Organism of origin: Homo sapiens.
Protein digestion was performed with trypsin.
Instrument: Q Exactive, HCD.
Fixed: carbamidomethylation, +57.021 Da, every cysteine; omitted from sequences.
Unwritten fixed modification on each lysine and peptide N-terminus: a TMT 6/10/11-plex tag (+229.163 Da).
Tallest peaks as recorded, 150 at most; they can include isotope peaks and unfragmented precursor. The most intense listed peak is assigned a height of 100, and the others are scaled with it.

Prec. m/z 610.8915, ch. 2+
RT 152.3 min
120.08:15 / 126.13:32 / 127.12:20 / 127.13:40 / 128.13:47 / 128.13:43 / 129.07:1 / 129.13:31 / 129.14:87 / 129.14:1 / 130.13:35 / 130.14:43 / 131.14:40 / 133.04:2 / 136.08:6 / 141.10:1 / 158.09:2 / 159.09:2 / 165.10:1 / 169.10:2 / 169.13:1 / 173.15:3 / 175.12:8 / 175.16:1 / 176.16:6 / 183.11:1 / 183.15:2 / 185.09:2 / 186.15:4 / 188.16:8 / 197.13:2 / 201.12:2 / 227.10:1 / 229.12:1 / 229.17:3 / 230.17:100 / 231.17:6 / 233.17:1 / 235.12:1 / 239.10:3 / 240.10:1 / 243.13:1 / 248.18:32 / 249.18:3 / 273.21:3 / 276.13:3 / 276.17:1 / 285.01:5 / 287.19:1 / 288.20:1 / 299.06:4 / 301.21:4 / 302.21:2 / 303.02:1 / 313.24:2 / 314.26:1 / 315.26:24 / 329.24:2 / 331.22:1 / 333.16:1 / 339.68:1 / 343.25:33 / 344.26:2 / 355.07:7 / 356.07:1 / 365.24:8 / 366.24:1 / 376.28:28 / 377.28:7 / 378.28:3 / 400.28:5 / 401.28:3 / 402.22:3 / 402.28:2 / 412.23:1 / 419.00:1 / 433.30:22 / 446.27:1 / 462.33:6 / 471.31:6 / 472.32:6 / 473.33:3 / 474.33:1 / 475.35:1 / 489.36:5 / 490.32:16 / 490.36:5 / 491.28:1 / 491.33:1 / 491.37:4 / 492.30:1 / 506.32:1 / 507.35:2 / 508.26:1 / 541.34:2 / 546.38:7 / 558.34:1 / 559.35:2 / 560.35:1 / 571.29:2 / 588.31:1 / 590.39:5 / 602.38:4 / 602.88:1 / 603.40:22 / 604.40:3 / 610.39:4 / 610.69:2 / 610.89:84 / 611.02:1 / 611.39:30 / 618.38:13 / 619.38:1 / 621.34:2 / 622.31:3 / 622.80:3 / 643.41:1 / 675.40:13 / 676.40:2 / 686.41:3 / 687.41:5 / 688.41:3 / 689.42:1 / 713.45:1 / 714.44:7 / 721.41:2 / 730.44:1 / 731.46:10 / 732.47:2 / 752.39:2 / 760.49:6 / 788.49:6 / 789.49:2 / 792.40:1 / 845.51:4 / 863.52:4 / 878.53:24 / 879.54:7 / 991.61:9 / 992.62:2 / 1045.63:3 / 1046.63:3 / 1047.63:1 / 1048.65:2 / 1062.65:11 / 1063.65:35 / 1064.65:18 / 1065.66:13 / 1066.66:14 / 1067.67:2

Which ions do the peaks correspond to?
Imm-F 120.08; reporter ion 126.13; reporter ion 127.12; reporter ion 127.13; reporter ion 128.13; reporter ion 128.13; reporter ion 129.13; reporter ion 129.14; reporter ion 129.14; reporter ion 130.13; reporter ion 130.14; reporter ion 131.14; whole tag 230.17; whole tag M+1 231.17; internal FQ 276.13; a1+ 315.26; internal FQG 333.16; b1+ 343.25; b1+ M+1 344.26; y1+ 376.28; y1+ M+1 377.28; y1+ M+2 378.28; y2+ 433.30; a2+ 462.33; b2+ 490.32; b2+ M+1 491.33; y3+ 546.38; a3+ 590.39; precursor-NH3++ 602.38; precursor-NH3++ M+1 602.88; y4+ 603.40; y4+ M+1 604.40; precursor++ 610.89; precursor++ M+1 611.39; b3+ 618.38; b3+ M+1 619.38; b4+ 675.40; y5-NH3+ 714.44; y5+ 731.46; y5+ M+1 732.47; a5+ 760.49; b5+ 788.49; b5+ M+1 789.49; b6+ 845.51; y6+ 878.53; y6+ M+1 879.54

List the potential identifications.
LFQGLGK (confidence 0.99)